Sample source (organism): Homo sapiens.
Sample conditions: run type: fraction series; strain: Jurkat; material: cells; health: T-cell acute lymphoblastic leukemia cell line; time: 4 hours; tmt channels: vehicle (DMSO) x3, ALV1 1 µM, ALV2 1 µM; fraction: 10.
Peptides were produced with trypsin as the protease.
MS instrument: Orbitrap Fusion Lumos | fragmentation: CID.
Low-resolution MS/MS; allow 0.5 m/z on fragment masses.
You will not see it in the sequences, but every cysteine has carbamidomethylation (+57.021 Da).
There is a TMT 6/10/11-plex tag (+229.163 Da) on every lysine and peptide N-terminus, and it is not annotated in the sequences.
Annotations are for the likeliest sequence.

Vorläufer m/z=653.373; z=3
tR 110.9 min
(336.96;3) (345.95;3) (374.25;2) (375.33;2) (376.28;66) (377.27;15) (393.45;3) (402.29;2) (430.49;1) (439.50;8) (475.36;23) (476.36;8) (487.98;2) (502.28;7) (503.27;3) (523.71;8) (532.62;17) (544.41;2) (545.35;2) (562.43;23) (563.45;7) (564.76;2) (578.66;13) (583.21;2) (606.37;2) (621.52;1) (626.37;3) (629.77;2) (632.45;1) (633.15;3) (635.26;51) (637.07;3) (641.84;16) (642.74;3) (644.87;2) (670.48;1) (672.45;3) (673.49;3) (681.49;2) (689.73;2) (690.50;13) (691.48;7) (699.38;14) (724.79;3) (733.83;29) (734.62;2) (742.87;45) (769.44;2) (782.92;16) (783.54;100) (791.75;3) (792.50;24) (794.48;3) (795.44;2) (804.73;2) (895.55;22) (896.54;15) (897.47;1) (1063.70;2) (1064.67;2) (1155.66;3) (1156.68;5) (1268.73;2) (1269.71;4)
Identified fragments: 376.28 [y1] | 475.36 [y2] | 562.43 [y3] | 690.50 [y4] | 345.95 [y4^2] | 1063.70 [y7] | 532.62 [y7^2] | 783.54 [y12^2] | 606.37 [b3] | 794.48 [b5] | 895.55 [b6] | 1155.66 [b8] | 578.66 [b8^2] | 1268.73 [b9] | 635.26 [b9^2] | 742.87 [b11^2] | 544.41 [y3-H2O] | 672.45 [y4-H2O] | 439.50 [b6-H2O^2] | 487.98 [b7-H2O^2] | 782.92 [b12-H2O^2] | 377.27 [y1+i] | 476.36 [y2+i] | 563.45 [y3+i] | 691.48 [y4+i] | 795.44 [b5+i] | 896.54 [b6+i]
Rank 1: YNVSTTPYLQSVK (prob. 99%)
Elemental formula: C84[13C]8H146N18[15N]2O26; Cleavages seen: 9 of 12; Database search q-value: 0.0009